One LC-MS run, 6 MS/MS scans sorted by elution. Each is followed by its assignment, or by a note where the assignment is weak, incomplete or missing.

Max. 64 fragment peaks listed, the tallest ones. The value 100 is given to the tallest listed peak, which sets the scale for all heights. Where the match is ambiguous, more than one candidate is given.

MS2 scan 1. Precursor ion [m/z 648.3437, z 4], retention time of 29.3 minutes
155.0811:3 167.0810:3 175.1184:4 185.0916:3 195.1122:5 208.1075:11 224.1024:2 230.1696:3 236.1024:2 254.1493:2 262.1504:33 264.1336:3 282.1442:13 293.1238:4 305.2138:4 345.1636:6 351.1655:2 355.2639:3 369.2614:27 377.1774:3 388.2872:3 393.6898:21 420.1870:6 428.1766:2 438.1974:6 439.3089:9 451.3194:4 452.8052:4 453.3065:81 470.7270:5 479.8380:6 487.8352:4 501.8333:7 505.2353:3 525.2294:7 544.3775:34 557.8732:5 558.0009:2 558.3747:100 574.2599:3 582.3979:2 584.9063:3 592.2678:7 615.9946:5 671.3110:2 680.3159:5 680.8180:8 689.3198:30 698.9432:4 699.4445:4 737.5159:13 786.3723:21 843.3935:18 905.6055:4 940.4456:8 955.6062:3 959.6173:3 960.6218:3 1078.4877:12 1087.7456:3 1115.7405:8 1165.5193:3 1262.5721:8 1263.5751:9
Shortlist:
- (tmtpro)-K(tmtpro)PAPLPPSSS(ph)PGPPSQDSR, probability 0.80
- (tmtpro)-K(tmtpro)PAPLPPSS(ph)SPGPPSQDSR, probability 0.15
These differ only in where the modification sits.
Peak identities, assuming the first:
155.0811 3 int. PG
167.0810 3 int. PS-H2O
175.1184 4 y(1)
185.0916 3 int. PS
195.1122 5 int. PP
208.1075 11 ?
224.1024 2 ?
230.1696 3 ?
236.1024 2 ?
254.1493 2 ?
262.1504 33 y(2)
264.1336 3 int. PPS-H2O
282.1442 13 int. PPS
293.1238 4 ?
305.2138 4 intact tag
345.1636 6 y(6)^2
351.1655 2 ?
355.2639 3 ?
369.2614 27 b(1)^2
377.1774 3 y(3)
388.2872 3 ?
393.6898 21 y(7)^2
420.1870 6 ?
428.1766 2 int. PSQD
438.1974 6 ?
439.3089 9 ?
451.3194 4 ?
452.8052 4 ?
453.3065 81 b(3)^2
470.7270 5 y(9)^2
479.8380 6 ?
487.8352 4 ?
501.8333 7 b(4)^2
505.2353 3 y(4)
525.2294 7 int. PPSQD
544.3775 34 ?
557.8732 5 ?
558.0009 2 ?
558.3747 100 b(5)^2
574.2599 3 y(5)-H2O
582.3979 2 ?
584.9063 3 ?
592.2678 7 y(5)
615.9946 5 ?
671.3110 2 y(6)-H2O
680.3159 5 ?
680.8180 8 ?
689.3198 30 y(6)
698.9432 4 b(8)^2
699.4445 4 b(8)^2 13C
737.5159 13 b(1)
786.3723 21 y(7)
843.3935 18 y(8)
905.6055 4 b(3)
940.4456 8 y(9)
955.6062 3 ?
959.6173 3 ?
960.6218 3 ?
1078.4877 12 ?
1087.7456 3 a(5)
1115.7405 8 b(5)
1165.5193 3 ?
1262.5721 8 ?
1263.5751 9 ?

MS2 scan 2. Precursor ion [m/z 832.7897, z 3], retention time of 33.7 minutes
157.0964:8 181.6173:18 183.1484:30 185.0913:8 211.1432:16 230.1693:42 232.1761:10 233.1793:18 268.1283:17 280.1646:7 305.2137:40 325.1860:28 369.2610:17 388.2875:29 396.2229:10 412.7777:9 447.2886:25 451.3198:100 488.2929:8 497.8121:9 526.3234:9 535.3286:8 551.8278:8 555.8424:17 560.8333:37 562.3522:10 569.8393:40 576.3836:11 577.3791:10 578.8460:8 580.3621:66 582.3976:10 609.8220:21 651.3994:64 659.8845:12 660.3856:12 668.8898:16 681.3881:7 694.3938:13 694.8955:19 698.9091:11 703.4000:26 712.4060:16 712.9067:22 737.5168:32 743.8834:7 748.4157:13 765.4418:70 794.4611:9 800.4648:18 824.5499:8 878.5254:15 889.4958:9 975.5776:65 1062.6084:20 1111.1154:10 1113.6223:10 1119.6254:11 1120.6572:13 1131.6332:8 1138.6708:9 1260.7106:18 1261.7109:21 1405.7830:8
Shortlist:
- (tmtpro)-K(tmtpro)SS(ph)TGSPTSPLNAEK(tmtpro), probability 0.95
Peak identities:
157.0964 8 int. SP-CO
181.6173 18 ?
183.1484 30 int. PL-CO
185.0913 8 int. SP
211.1432 16 int. PL
230.1693 42 ?
232.1761 10 ?
233.1793 18 ?
268.1283 17 ?
280.1646 7 ?
305.2137 40 intact tag
325.1860 28 int. PLN
369.2610 17 b(1)^2
388.2875 29 ?
396.2229 10 int. PLNA
412.7777 9 b(2)^2
447.2886 25 b(3)-H3PO4^2
451.3198 100 y(1)
488.2929 8 y(6)^2
497.8121 9 b(4)-H3PO4^2
526.3234 9 b(5)-H3PO4^2
535.3286 8 ?
551.8278 8 ?
555.8424 17 ?
560.8333 37 ?
562.3522 10 y(2)-H2O
569.8393 40 b(6)-H3PO4^2
576.3836 11 ?
577.3791 10 ?
578.8460 8 ?
580.3621 66 y(2)
582.3976 10 ?
609.8220 21 b(6)-H2O^2
651.3994 64 y(3)
659.8845 12 ?
660.3856 12 ?
668.8898 16 b(8)-H3PO4^2
681.3881 7 ?
694.3938 13 ?
694.8955 19 ?
698.9091 11 ?
703.4000 26 ?
712.4060 16 b(9)-H3PO4^2
712.9067 22 b(9)-H3PO4^2 13C
737.5168 32 b(1)
743.8834 7 ?
748.4157 13 y(4)-NH3
765.4418 70 y(4)
794.4611 9 ?
800.4648 18 ?
824.5499 8 b(2)
878.5254 15 y(5)
889.4958 9 ?
975.5776 65 y(6)
1062.6084 20 y(7)
1111.1154 10 ?
1113.6223 10 ?
1119.6254 11 ?
1120.6572 13 ?
1131.6332 8 ?
1138.6708 9 b(6)-H3PO4
1260.7106 18 y(9)
1261.7109 21 y(9) 13C
1405.7830 8 ?

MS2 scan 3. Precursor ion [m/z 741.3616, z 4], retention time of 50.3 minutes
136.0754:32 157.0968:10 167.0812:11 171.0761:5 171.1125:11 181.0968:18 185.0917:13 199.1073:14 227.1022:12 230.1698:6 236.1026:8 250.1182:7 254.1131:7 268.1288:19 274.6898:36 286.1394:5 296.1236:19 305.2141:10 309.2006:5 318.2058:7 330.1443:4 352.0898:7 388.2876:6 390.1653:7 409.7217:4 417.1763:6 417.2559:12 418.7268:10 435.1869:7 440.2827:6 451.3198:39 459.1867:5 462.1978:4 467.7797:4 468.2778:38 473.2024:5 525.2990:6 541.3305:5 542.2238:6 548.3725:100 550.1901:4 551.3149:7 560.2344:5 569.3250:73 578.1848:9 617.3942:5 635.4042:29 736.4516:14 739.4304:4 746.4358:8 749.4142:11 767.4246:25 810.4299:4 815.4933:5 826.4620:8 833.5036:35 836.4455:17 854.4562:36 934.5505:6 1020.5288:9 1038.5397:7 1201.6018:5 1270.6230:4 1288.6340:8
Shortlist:
- (tmtpro)-YTPTSPSYSPSS(ph)PEYTPTSPK(tmtpro), probability 0.70
- (tmtpro)-YTPTSPSYSPS(ph)SPEYTPTSPK(tmtpro), probability 0.20
- (tmtpro)-YTPTSPSYS(ph)PSSPEYTPTSPK(tmtpro), probability 0.05
These differ only in where the modification sits.
Peak identities, assuming the first:
136.0754 32 Y immonium
157.0968 10 int. SP-CO
167.0812 11 int. SP-H2O
171.0761 5 ?
171.1125 11 int. TP-CO
181.0968 18 int. TP-H2O
185.0917 13 int. SP
199.1073 14 int. TP
227.1022 12 int. PE
230.1698 6 ?
236.1026 8 ?
250.1182 7 ?
254.1131 7 ?
268.1288 19 int. PTS-H2O
274.6898 36 y(2)^2
286.1394 5 int. PTS
296.1236 19 ?
305.2141 10 intact tag
309.2006 5 y(3)-H2O^2
318.2058 7 y(3)^2
330.1443 4 ?
352.0898 7 int. PSS(ph)
388.2876 6 ?
390.1653 7 int. PEY
409.7217 4 ?
417.1763 6 ?
417.2559 12 y(5)^2
418.7268 10 ?
435.1869 7 int. SPSY
440.2827 6 a(1)
451.3198 39 y(1)
459.1867 5 ?
462.1978 4 ?
467.7797 4 y(6)^2
468.2778 38 b(1)
473.2024 5 ?
525.2990 6 ?
541.3305 5 a(2)
542.2238 6 ?
548.3725 100 y(2)
550.1901 4 ?
551.3149 7 b(2)-H2O
560.2344 5 ?
569.3250 73 b(2)
578.1848 9 int. PSS(ph)PE
617.3942 5 y(3)-H2O
635.4042 29 y(3)
736.4516 14 y(4)
739.4304 4 a(4)
746.4358 8 ?
749.4142 11 b(4)-H2O
767.4246 25 b(4)
810.4299 4 ?
815.4933 5 y(5)-H2O
826.4620 8 a(5)
833.5036 35 y(5)
836.4455 17 b(5)-H2O
854.4562 36 b(5)
934.5505 6 y(6)
1020.5288 9 b(7)-H2O
1038.5397 7 b(7)
1201.6018 5 b(8)
1270.6230 4 b(9)-H2O
1288.6340 8 b(9)

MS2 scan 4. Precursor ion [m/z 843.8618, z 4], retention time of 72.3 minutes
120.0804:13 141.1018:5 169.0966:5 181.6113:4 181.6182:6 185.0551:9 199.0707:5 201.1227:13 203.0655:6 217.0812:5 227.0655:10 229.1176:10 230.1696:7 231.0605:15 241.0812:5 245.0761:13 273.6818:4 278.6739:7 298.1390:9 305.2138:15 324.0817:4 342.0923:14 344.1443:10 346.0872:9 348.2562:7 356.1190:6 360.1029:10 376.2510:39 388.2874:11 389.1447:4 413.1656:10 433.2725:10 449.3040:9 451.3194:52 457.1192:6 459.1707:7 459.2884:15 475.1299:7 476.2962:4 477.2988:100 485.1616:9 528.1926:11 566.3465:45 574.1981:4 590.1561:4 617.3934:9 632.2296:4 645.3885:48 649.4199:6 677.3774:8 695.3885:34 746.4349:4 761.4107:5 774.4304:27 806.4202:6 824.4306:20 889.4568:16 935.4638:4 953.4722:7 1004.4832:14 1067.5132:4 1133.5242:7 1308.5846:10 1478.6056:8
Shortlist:
- (tmtpro)-IQEFC(cam)EQHY(ph)HC(cam)AEGSQEEC(cam)DK(tmtpro), probability 0.35
- (tmtpro)-IQEFC(cam)EQHYHC(cam)AEGS(ph)QEEC(cam)DK(tmtpro), probability 0.20
- (tmtpro)-IQEFC(cam)EQHY(ph)HC(cam)AEGSQEC(cam)EDK(tmtpro), probability 0.05
Peak identities, assuming the first:
120.0804 13 F immonium
141.1018 5 ?
169.0966 5 ?
181.6113 4 ?
181.6182 6 ?
185.0551 9 ?
199.0707 5 ?
201.1227 13 ?
203.0655 6 ?
217.0812 5 ?
227.0655 10 ?
229.1176 10 ?
230.1696 7 ?
231.0605 15 ?
241.0812 5 ?
245.0761 13 ?
273.6818 4 ?
278.6739 7 ?
298.1390 9 ?
305.2138 15 intact tag
324.0817 4 ?
342.0923 14 ?
344.1443 10 ?
346.0872 9 ?
348.2562 7 ?
356.1190 6 ?
360.1029 10 ?
376.2510 39 ?
388.2874 11 ?
389.1447 4 ?
413.1656 10 ?
433.2725 10 ?
449.3040 9 ?
451.3194 52 y(1)
457.1192 6 ?
459.1707 7 ?
459.2884 15 ?
475.1299 7 ?
476.2962 4 ?
477.2988 100 ?
485.1616 9 ?
528.1926 11 ?
566.3465 45 y(2)
574.1981 4 ?
590.1561 4 ?
617.3934 9 ?
632.2296 4 ?
645.3885 48 ?
649.4199 6 ?
677.3774 8 ?
695.3885 34 ?
746.4349 4 ?
761.4107 5 ?
774.4304 27 ?
806.4202 6 ?
824.4306 20 ?
889.4568 16 ?
935.4638 4 ?
953.4722 7 ?
1004.4832 14 ?
1067.5132 4 ?
1133.5242 7 ?
1308.5846 10 ?
1478.6056 8 ?

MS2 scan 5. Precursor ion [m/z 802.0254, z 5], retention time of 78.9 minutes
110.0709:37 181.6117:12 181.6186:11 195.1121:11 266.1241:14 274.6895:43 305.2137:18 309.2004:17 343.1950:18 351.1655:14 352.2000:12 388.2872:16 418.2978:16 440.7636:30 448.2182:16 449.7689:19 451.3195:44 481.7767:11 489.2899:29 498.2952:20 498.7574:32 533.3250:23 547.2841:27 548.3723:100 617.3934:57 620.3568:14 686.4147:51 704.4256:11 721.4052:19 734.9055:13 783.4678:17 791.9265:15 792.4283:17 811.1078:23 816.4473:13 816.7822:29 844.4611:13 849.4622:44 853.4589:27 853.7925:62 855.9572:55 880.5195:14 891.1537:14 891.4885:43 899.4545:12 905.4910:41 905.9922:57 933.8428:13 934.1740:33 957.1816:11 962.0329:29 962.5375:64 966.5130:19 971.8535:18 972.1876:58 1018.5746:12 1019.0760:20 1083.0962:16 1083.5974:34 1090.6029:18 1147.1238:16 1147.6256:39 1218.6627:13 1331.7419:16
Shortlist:
- (tmtpro)-LDSTQLQQLHNQVLLEQHQLQNPPPSS(ph)PK(tmtpro), probability 0.99
Peak identities:
110.0709 37 H immonium
181.6117 12 ?
181.6186 11 ?
195.1121 11 int. PP
266.1241 14 int. QH
274.6895 43 y(2)^2
305.2137 18 intact tag
309.2004 17 y(3)-H3PO4^2
343.1950 18 int. TQL
351.1655 14 ?
352.2000 12 ?
388.2872 16 ?
418.2978 16 b(1)
440.7636 30 ?
448.2182 16 ?
449.7689 19 y(6)-H3PO4^2
451.3195 44 y(1)
481.7767 11 ?
489.2899 29 ?
498.2952 20 y(7)-H3PO4^2
498.7574 32 y(6)^2
533.3250 23 b(2)
547.2841 27 y(7)^2
548.3723 100 y(2)
617.3934 57 y(3)-H3PO4
620.3568 14 b(3)
686.4147 51 ?
704.4256 11 y(4)-H3PO4
721.4052 19 b(4)
734.9055 13 b(10)^2
783.4678 17 ?
791.9265 15 b(11)^2
792.4283 17 b(11)^2 13C
811.1078 23 ?
816.4473 13 ?
816.7822 29 ?
844.4611 13 ?
849.4622 44 b(5)
853.4589 27 b(19)^3
853.7925 62 b(19)^3 13C
855.9572 55 b(12)^2
880.5195 14 ?
891.1537 14 b(20)^3
891.4885 43 ?
899.4545 12 y(5)
905.4910 41 b(13)^2
905.9922 57 b(13)^2 13C
933.8428 13 b(21)^3
934.1740 33 b(21)^3 13C
957.1816 11 ?
962.0329 29 b(14)^2
962.5375 64 b(6)
966.5130 19 ?
971.8535 18 b(22)^3
972.1876 58 b(22)^3 13C
1018.5746 12 b(15)^2
1019.0760 20 b(15)^2 13C
1083.0962 16 b(16)^2
1083.5974 34 b(16)^2 13C
1090.6029 18 b(7)
1147.1238 16 b(17)^2
1147.6256 39 b(17)^2 13C
1218.6627 13 b(8)
1331.7419 16 b(9)

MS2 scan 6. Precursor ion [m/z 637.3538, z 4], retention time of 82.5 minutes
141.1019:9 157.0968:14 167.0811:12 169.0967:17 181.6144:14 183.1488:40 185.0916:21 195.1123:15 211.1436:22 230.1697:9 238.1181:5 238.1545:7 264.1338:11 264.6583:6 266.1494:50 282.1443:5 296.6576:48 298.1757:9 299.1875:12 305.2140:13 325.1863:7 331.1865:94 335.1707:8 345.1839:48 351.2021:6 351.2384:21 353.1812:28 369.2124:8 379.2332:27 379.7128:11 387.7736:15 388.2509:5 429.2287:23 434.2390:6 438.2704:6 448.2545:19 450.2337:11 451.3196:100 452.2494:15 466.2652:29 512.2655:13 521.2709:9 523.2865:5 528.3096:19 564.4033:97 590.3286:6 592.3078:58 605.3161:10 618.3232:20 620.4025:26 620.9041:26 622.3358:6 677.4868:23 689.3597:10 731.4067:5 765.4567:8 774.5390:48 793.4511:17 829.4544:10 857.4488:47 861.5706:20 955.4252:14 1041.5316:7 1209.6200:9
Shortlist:
- (tmtpro)-M(ox)AS(ph)PPAPSPAPPAISPIIK(tmtpro), probability 0.99
Peak identities:
141.1019 9 ?
157.0968 14 ?
167.0811 12 ?
169.0967 17 ?
181.6144 14 ?
183.1488 40 ?
185.0916 21 ?
195.1123 15 ?
211.1436 22 ?
230.1697 9 ?
238.1181 5 ?
238.1545 7 ?
264.1338 11 int. PSP-H2O
264.6583 6 ?
266.1494 50 int. PPA
282.1443 5 int. PSP
296.6576 48 ?
298.1757 9 int. ISP
299.1875 12 ?
305.2140 13 intact tag
325.1863 7 ?
331.1865 94 ?
335.1707 8 ?
345.1839 48 ?
351.2021 6 ?
351.2384 21 ?
353.1812 28 int. PAPS
369.2124 8 int. PAIS
379.2332 27 int. PPAI
379.7128 11 ?
387.7736 15 y(4)^2
388.2509 5 ?
429.2287 23 ?
434.2390 6 int. PAPPA
438.2704 6 ?
448.2545 19 ?
450.2337 11 int. PPAPS
451.3196 100 y(1)
452.2494 15 b(1)
466.2652 29 int. PPAIS
512.2655 13 ?
521.2709 9 int. PAPSPA
523.2865 5 b(2)
528.3096 19 ?
564.4033 97 y(2)
590.3286 6 ?
592.3078 58 b(3)-H3PO4
605.3161 10 ?
618.3232 20 ?
620.4025 26 y(9)^2
620.9041 26 y(9)^2 13C
622.3358 6 ?
677.4868 23 y(3)
689.3597 10 b(4)-H3PO4
731.4067 5 ?
765.4567 8 ?
774.5390 48 y(4)
793.4511 17 ?
829.4544 10 ?
857.4488 47 b(6)-H3PO4
861.5706 20 y(5)
955.4252 14 b(6)
1041.5316 7 b(8)-H3PO4
1209.6200 9 b(10)-H3PO4

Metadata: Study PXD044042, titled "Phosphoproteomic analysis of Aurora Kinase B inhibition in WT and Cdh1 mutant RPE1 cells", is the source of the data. This one is from Homo sapiens. Sample details: strain: RPE1; material: cells; tmt mix: wild type and Cdh1 mutant, barasertib and untreated. The protease used was trypsin. These are HCD spectra acquired on Orbitrap Eclipse.